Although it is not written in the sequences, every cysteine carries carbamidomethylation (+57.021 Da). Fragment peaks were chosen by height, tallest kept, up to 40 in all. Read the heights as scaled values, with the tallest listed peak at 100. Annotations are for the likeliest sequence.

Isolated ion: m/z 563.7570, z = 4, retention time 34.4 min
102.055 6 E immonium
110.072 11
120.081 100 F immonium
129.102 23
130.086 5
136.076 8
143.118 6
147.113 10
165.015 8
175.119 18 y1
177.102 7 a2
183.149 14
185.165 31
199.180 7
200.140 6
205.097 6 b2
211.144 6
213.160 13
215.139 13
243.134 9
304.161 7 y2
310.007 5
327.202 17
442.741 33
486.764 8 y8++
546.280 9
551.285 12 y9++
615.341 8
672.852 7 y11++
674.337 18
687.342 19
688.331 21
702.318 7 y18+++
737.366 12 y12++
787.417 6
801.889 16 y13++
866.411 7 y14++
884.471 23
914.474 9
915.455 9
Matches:
1. FGSDNEEEDKEAAQLREER: secure
Modified residues: none
Precursor error: -0.0 ppm
Bond coverage: 10 of 18
Protein: Elongation factor 1-delta (EEF1D, P29692)
Neutral mass: 2250.999 Da
Order not fixed by the main ion series: S3-N5, D9-K10, A12-E17

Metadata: Sample from Homo sapiens. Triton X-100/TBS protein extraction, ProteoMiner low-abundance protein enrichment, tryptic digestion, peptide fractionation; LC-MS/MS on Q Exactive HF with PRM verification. The sample: material: liver tissue; method: LC-MS/MS, Q Exactive HF. Note that fragmentation was by HCD.